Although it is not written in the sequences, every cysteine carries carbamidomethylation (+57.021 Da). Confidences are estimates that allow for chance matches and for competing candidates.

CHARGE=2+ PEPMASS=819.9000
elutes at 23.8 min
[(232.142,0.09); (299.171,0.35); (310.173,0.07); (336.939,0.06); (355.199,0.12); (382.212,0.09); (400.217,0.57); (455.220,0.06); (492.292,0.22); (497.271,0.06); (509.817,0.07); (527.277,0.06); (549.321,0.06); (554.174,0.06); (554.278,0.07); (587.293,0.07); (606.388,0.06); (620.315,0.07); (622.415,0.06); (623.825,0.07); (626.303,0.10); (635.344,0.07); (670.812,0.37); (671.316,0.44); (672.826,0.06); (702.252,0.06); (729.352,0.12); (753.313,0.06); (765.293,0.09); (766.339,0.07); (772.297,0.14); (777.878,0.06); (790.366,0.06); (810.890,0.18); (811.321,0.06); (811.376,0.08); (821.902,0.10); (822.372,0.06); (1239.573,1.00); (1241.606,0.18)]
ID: GQITPDDFCIFLGR, 90%
Modified residues: only the fixed ones | Formula: C73H111N19O22S | Error: -1.1 ppm | Cleavages seen: 5 of 13 | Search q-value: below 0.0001 | Protein match: histidine kinase (Amuc_0311, B2UMU7) | Location: 71-84 | Observed mass: 1637.785 Da
Ion assignments: 1239.573 [y10] | 400.217 [b4] | 671.316 [y11^2 isotope] | 670.812 [y11^2] | 299.171 [b3] | 492.292 [y4] | 810.890 [parent-H2O^2] | 232.142 [y2] | 382.212 [b4-H2O] | 811.376 [parent-NH3^2] | 497.271 [b5]

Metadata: The sample was taken from Akkermansia muciniphila ATCC BAA-835. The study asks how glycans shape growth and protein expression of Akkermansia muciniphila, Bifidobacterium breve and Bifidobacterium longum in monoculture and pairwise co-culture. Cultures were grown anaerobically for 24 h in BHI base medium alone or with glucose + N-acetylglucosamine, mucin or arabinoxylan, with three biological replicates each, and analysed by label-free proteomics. The sample: strain: ATCC BAA-835; treatment: monoculture; medium: BHI base medium; material: cell pellet; time: 24 h. For digestion, trypsin was used. Acquisition instrument: timsTOF Pro.